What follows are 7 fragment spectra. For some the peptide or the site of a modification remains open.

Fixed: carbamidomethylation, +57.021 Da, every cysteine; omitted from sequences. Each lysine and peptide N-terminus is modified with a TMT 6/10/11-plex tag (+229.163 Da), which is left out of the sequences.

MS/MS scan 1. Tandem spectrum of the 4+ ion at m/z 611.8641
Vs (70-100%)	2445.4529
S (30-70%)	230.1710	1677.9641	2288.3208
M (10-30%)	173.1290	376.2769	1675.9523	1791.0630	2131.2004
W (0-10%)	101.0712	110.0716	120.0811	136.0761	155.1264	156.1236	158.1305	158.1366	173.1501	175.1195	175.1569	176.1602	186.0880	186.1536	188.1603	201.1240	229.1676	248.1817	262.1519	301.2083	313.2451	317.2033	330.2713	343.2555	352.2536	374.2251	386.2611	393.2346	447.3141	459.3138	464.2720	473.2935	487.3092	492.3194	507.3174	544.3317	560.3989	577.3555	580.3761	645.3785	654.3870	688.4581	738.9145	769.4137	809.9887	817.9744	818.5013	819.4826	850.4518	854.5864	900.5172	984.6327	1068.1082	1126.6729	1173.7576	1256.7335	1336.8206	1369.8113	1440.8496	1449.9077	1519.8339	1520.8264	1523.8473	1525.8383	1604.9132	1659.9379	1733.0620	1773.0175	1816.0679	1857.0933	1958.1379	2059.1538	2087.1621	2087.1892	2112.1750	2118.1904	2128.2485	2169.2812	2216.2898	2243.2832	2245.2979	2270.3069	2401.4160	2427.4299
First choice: SGITGTTNKKDFMK (90%)
PTMs: only the fixed ones | Molecular formula: C97[13C]16H190N22[15N]4O30S | Monoisotopic mass: 2443.4280 Da | Backbone bonds with an ion: 10 of 13 | Residues whose order the peaks leave open: T6-K9
Identified fragments:
376.2769,y1
507.3174,y2
654.3870,y3
769.4137,y4
1126.6729,y5
1857.0933,y10
1958.1379,y11
2128.2485,y13
317.2033,b1
374.2251,b2
487.3092,b3
645.3785,b5
1791.0630,b11
459.3138,a3
120.0811,imm F
230.1710,intact tag

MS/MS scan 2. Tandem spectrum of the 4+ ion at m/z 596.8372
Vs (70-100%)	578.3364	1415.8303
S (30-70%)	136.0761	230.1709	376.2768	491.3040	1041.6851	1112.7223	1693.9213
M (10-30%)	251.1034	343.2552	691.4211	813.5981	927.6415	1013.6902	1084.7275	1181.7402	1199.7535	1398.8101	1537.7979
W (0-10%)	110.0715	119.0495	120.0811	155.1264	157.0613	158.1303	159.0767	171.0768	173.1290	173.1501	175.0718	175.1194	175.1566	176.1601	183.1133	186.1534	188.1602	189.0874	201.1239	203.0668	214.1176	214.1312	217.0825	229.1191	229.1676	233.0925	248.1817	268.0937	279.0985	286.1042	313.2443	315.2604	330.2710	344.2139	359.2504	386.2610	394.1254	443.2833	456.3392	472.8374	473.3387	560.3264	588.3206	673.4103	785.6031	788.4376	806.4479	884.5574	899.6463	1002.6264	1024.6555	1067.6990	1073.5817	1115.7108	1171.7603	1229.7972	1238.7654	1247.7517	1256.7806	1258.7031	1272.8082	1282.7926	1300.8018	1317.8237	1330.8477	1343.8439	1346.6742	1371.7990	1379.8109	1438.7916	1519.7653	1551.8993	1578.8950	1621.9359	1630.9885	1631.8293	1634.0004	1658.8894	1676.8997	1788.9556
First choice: LIKNNASTDYDLSDK (99%)
PTMs: only the fixed ones | Molecular formula: C96[13C]12H177N22[15N]3O34 | Monoisotopic mass: 2383.3203 Da | Backbone bonds with an ion: 14 of 14 | Residues whose order the peaks leave open: none
Identified fragments:
376.2768,y1
491.3040,y2
578.3364,y3
691.4211,y4
806.4479,y5
343.2552,b1
456.3392,b2
813.5981,b3
927.6415,b4
1041.6851,b5
1112.7223,b6
1199.7535,b7
1300.8018,b8
1415.8303,b9
1578.8950,b10
1693.9213,b11
359.2504,y1-NH3
560.3264,y3-H2O
673.4103,y4-H2O
788.4376,y5-H2O
1024.6555,b5-NH3
1181.7402,b7-H2O
1282.7926,b8-H2O
1398.8101,b9-NH3
1676.8997,b11-NH3
315.2604,a1
785.6031,a3
899.6463,a4
1013.6902,a5
1084.7275,a6
1171.7603,a7
1272.8082,a8
159.0767,int(AS)
171.0768,int(ST-H2O)
173.1290,int(LS-CO)
175.0718,int(SD-CO)
183.1133,int(LS-H2O)
189.0874,int(ST)
201.1239,int(LS)
203.0668,int(SD)
217.0825,int(TD)
229.1191,int(DL)
251.1034,int(DY-CO)
279.0985,int(DY)
394.1254,int(DYD)
136.0761,imm Y
230.1709,intact tag

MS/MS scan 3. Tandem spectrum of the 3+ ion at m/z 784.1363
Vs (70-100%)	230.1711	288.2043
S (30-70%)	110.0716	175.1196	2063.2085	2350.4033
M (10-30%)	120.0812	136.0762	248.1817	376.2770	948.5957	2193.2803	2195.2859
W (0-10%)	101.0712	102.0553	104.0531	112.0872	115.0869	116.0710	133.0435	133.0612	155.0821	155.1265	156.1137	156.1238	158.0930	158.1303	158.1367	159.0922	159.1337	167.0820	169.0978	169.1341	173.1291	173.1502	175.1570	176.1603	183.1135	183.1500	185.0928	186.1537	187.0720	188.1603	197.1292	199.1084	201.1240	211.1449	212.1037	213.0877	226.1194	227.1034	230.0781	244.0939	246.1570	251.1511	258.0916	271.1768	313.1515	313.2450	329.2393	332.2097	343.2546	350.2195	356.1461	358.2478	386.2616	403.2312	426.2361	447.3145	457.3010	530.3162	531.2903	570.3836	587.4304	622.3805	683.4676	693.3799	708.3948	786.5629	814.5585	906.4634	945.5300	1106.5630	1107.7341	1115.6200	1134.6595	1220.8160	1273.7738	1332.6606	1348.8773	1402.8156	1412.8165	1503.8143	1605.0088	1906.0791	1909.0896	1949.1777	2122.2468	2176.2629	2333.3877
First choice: KFVDEGIKTLEDLR (99%)
PTMs: only the fixed ones | Molecular formula: C98[13C]12H183N22[15N]3O30 | Monoisotopic mass: 2349.3876 Da | Backbone bonds with an ion: 8 of 13 | Residues whose order the peaks leave open: F2-D4, I7-K8, T9-E11
Identified fragments:
175.1196,y1
288.2043,y2
403.2312,y3
1273.7738,y9
1402.8156,y10
587.4304,b1
948.5957,b4
1134.6595,b6
1605.0088,b8
2063.2085,b12
158.0930,y1-NH3
271.1768,y2-NH3
530.3162,b5-H2O++
2350.4033,prec
102.0553,imm E
112.0872,imm R-NH3
120.0812,imm F
230.1711,intact tag

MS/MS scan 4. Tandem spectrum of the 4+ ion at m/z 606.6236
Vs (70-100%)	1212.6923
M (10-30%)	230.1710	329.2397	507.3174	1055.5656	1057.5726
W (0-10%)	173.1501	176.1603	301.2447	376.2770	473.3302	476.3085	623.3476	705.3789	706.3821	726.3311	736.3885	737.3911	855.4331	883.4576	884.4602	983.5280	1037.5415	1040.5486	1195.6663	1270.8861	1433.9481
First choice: KNKIVYPPQLPGEPR (60%) / none of these (40%)
Identified fragments:
1270.8861,b5
1433.9481,b6
230.1710,intact tag

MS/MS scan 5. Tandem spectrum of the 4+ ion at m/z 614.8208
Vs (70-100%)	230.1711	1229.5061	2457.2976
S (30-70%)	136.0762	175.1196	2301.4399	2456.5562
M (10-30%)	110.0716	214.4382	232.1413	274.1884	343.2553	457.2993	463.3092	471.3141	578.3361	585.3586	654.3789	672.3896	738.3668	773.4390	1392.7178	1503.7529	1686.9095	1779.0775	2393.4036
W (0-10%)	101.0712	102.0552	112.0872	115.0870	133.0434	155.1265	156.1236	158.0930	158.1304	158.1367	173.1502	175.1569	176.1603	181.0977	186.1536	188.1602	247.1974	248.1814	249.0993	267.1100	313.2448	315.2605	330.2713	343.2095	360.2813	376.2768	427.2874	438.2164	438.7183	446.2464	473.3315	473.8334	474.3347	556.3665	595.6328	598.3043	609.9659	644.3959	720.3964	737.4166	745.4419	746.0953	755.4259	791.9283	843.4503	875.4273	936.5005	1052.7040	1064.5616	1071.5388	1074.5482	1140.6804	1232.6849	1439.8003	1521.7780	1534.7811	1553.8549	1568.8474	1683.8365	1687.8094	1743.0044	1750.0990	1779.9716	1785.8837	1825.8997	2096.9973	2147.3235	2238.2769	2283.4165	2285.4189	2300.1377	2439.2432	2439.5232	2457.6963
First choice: LQNSTYQCKHCDSK (99%)
PTMs: only the fixed ones | Molecular formula: C95[13C]12H173N26[15N]3O32S2 | Monoisotopic mass: 2455.2556 Da | Backbone bonds with an ion: 13 of 13 | Residues whose order the peaks leave open: none
Identified fragments:
376.2768,y1
463.3092,y2
578.3361,y3
738.3668,y4
875.4273,y5
438.2164,y5++
1232.6849,y6
1392.7178,y7
1683.8365,y9
595.6328,y10+++
343.2553,b1
471.3141,b2
585.3586,b3
672.3896,b4
773.4390,b5
936.5005,b6
1064.5616,b7
1503.7529,y8-NH3
2096.9973,y13-NH3
654.3789,b4-H2O
755.4259,b5-H2O
315.2605,a1
644.3959,a4
745.4419,a5
101.0712,imm Q
110.0716,imm H
133.0434,imm C(cam)
136.0762,imm Y
230.1711,intact tag

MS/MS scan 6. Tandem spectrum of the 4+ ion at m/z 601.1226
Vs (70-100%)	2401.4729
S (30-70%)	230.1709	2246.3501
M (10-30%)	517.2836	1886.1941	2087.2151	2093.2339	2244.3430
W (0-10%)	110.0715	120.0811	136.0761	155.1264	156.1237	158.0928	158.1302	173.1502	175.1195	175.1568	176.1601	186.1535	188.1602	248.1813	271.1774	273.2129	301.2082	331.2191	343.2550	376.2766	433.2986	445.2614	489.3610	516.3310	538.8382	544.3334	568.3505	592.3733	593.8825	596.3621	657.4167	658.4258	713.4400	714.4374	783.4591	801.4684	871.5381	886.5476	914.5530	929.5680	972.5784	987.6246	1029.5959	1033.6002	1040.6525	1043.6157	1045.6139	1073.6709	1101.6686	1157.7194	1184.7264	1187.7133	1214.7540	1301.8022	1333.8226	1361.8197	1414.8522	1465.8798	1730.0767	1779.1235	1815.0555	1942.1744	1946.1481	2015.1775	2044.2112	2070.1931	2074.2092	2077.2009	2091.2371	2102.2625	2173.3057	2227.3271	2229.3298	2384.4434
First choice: ATDLKNLFSKYGK (90%)
PTMs: only the fixed ones | Molecular formula: C100[13C]16H189N21[15N]4O28 | Monoisotopic mass: 2400.4552 Da | Backbone bonds with an ion: 9 of 12 | Residues whose order the peaks leave open: T2-D3, L4-K5, S9-K10
Identified fragments:
376.2766,y1
433.2986,y2
596.3621,y3
1040.6525,y5
1187.7133,y6
1414.8522,y8
301.2082,b1
517.2836,b3
987.6246,b5
1101.6686,b6
1214.7540,b7
1361.8197,b8
273.2129,a1
1073.6709,a6
1333.8226,a8
2401.4729,prec
120.0811,imm F
136.0761,imm Y
230.1709,intact tag

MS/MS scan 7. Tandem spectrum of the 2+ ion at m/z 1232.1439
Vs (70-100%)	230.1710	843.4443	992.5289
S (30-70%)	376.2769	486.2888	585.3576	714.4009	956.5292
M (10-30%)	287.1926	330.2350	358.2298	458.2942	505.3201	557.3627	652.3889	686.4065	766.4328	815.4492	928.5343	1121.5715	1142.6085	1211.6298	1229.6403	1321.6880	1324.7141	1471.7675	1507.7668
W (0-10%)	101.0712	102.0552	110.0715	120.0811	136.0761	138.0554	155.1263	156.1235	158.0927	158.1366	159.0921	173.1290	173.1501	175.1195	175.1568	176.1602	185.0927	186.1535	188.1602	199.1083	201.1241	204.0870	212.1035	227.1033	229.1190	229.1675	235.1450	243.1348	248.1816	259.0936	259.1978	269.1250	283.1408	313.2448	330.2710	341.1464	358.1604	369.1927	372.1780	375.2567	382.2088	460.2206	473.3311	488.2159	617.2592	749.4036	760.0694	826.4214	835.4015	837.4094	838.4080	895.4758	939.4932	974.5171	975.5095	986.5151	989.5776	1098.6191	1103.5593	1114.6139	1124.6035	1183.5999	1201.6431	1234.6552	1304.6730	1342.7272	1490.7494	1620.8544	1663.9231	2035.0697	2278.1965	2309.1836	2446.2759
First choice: GAQVEEIWSLEPENFEK (99%)
PTMs: only the fixed ones | Molecular formula: C106[13C]8H173N23[15N]2O35 | Monoisotopic mass: 2462.2735 Da | Backbone bonds with an ion: 16 of 16 | Residues whose order the peaks leave open: none
Identified fragments:
376.2769,y1
505.3201,y2
652.3889,y3
766.4328,y4
895.4758,y5
992.5289,y6
1121.5715,y7
1234.6552,y8
1321.6880,y9
1507.7668,y10
1620.8544,y11
287.1926,b1
358.2298,b2
486.2888,b3
585.3576,b4
714.4009,b5
843.4443,b6
956.5292,b7
1142.6085,b8
1229.6403,b9
1342.7272,b10
1471.7675,b11
749.4036,y4-NH3
974.5171,y6-H2O
975.5095,y6-NH3
1103.5593,y7-H2O
1304.6730,y9-NH3
1490.7494,y10-NH3
826.4214,b6-NH3
939.4932,b7-NH3
1124.6035,b8-H2O
1211.6298,b9-H2O
1324.7141,b10-H2O
259.1978,a1
330.2350,a2
458.2942,a3
557.3627,a4
686.4065,a5
815.4492,a6
928.5343,a7
1114.6139,a8
1201.6431,a9
173.1290,int(SL-CO)
199.1083,int(EP-CO)
201.1241,int(SL)
227.1033,int(EP)
229.1190,int(VE)
243.1348,int(EI)
259.0936,int(EE)
341.1464,int(PEN)
358.1604,int(VEE)
372.1780,int(EEI)
488.2159,int(PENF)
617.2592,int(PENFE)
101.0712,imm Q
102.0552,imm E
120.0811,imm F
159.0921,imm W
230.1710,intact tag

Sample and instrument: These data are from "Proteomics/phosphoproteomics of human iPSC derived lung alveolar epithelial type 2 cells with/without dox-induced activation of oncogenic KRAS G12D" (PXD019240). The sample material stems from Homo sapiens. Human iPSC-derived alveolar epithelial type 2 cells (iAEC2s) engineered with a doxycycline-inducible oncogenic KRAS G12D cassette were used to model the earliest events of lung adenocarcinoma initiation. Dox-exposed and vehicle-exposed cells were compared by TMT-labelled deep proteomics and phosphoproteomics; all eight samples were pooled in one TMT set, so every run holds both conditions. Enzyme used for proteolysis: trypsin. Instrument of acquisition: Q Exactive HF-X. Fragments with a clear isotope pattern were recalculated as singly charged ions.